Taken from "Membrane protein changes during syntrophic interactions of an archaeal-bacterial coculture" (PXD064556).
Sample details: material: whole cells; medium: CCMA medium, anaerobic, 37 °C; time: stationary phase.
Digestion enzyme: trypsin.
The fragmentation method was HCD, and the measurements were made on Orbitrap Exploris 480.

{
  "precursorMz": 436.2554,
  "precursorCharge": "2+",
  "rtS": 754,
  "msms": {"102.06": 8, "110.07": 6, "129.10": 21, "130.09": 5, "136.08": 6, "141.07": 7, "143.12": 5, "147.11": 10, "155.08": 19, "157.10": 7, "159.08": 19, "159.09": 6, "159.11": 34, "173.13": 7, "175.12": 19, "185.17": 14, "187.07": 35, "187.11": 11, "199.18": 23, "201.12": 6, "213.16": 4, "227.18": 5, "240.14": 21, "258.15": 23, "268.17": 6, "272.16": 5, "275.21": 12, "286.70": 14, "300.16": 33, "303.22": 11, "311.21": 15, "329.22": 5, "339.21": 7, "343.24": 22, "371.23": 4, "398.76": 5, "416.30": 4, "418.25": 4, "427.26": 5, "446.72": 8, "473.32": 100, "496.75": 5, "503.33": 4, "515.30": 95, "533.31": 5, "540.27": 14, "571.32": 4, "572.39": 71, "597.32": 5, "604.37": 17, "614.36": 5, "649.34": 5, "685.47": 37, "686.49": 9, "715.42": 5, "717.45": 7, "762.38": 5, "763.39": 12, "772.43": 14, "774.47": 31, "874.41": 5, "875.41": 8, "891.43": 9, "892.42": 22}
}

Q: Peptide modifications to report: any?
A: None to report.

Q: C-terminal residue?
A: It is arginine (R).

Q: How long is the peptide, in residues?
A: 9 amino acid residues.

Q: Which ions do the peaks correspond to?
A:
175.12  y1
418.25  y4
515.30  y5
614.36  y6
715.42  y7
772.43  y8
157.10  b2
258.15  b3
240.14  b3-H2O
339.21  b4-H2O
129.10  a2

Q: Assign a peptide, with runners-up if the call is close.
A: {"VGTVPGVSR": "99%"}

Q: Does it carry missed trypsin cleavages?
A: No missed cleavages.